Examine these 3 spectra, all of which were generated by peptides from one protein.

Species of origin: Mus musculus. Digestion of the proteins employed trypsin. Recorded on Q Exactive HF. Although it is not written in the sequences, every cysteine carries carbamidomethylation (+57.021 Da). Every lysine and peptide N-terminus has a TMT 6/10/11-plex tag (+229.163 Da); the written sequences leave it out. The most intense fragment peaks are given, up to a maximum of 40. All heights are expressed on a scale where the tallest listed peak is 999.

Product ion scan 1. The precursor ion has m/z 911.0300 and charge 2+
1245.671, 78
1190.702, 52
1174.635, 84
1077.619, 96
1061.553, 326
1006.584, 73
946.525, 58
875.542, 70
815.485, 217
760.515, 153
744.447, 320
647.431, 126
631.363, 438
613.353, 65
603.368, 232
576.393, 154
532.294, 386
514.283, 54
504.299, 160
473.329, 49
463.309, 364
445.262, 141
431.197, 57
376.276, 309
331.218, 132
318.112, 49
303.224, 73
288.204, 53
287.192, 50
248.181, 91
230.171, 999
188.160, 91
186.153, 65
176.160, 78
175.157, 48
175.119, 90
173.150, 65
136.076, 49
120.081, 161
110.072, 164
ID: TNSVIAMDLAISK
Estimated confidence: 0.90
Also possible: none found
Peak labels: 230.17 (cleaved tag) | 303.22 (a(1)) | 318.11 (AMD internal) | 331.22 (b(1)) | 376.28 (y(1)) | 431.20 (IAMD internal) | 445.26 (b(2)) | 463.31 (y(2)) | 504.30 (a(3)) | 514.28 (b(3)-H2O) | 532.29 (b(3)) | 576.39 (y(3)) | 603.37 (a(4)) | 613.35 (b(4)-H2O) | 631.36 (b(4)) | 647.43 (y(4)) | 744.45 (b(5)) | 760.52 (y(5)) | 815.49 (b(6)) | 875.54 (y(6)) | 946.53 (b(7)) | 1006.58 (y(7)) | 1061.55 (b(8)) | 1077.62 (y(8)) | 1174.64 (b(9)) | 1190.70 (y(9)) | 1245.67 (b(10))

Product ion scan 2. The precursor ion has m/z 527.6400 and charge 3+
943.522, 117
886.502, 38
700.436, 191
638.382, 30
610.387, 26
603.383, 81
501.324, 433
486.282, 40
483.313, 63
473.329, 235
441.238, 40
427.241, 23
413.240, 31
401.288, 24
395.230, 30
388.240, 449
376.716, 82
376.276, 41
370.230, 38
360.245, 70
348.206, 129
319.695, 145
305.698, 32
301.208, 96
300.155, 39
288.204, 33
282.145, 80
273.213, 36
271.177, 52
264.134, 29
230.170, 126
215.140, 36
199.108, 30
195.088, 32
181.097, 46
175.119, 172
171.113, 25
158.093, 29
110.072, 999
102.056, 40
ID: ASLHGGEPTTIIR
Estimated confidence: 0.99
Also possible: none found
Peak labels: 102.06 (Imm-E) | 110.07 (Imm-H) | 158.09 (y(1)-NH3) | 171.11 (PT-CO internal) | 175.12 (y(1)) | 181.10 (PT-H2O internal) | 195.09 (HG internal) | 199.11 (PT internal) | 215.14 (TI internal) | 230.17 (cleaved tag) | 271.18 (y(2)-NH3) | 273.21 (a(1)) | 282.15 (PTT-H2O internal) | 288.20 (y(2)) | 300.16 (PTT internal) | 301.21 (b(1)) | 319.70 (b(4)(2+)) | 348.21 (b(5)(2+)) | 360.25 (a(2)) | 370.23 (b(2)-H2O) | 376.72 (b(6)(2+)) | 388.24 (b(2)) | 401.29 (y(3)) | 413.24 (PTTI internal) | 441.24 (b(7)(2+)) | 473.33 (a(3)) | 483.31 (b(3)-H2O) | 501.32 (b(3)) | 603.38 (y(5)) | 610.39 (a(4)) | 638.38 (b(4)) | 700.44 (y(6)) | 886.50 (y(8)) | 943.52 (y(9))

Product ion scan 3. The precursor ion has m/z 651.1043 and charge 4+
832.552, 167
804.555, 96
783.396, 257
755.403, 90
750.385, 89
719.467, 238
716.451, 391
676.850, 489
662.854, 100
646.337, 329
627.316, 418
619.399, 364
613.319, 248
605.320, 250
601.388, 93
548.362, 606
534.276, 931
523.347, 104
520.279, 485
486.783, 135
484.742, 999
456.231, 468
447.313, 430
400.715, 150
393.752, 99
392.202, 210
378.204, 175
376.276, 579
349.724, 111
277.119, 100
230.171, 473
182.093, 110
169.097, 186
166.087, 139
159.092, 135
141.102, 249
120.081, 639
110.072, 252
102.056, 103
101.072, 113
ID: SSNAGHQGVWVFEIGSPATAK
Estimated confidence: 0.99
Also possible: none found
Peak labels: 101.07 (Imm-Q) | 102.06 (Imm-E) | 110.07 (Imm-H) | 120.08 (Imm-F) | 141.10 (PA-CO internal) | 159.09 (Imm-W) | 169.10 (PA internal) | 230.17 (cleaved tag) | 277.12 (FE internal) | 349.72 (y(5)-H2O(2+)) | 376.28 (y(1)) | 392.20 (b(6)(2+)) | 447.31 (y(2)) | 456.23 (b(7)(2+)) | 484.74 (b(8)(2+)) | 534.28 (b(9)(2+)) | 548.36 (y(3)) | 601.39 (y(4)-H2O) | 619.40 (y(4)) | 627.32 (b(10)(2+)) | 646.34 (b(5)) | 676.85 (b(11)(2+)) | 716.45 (y(5)) | 750.39 (b(12)(2+)) | 755.40 (a(6)) | 783.40 (b(6))

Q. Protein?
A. Nidogen-1 (Nid1, P10493).

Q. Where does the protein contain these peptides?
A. SSNAGHQGVWVFEIGSPATAK (252-272), ASLHGGEPTTIIR (1003-1015), TNSVIAMDLAISK (1168-1180).

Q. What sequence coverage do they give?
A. Sequence coverage is 4% (47 of 1245 residues).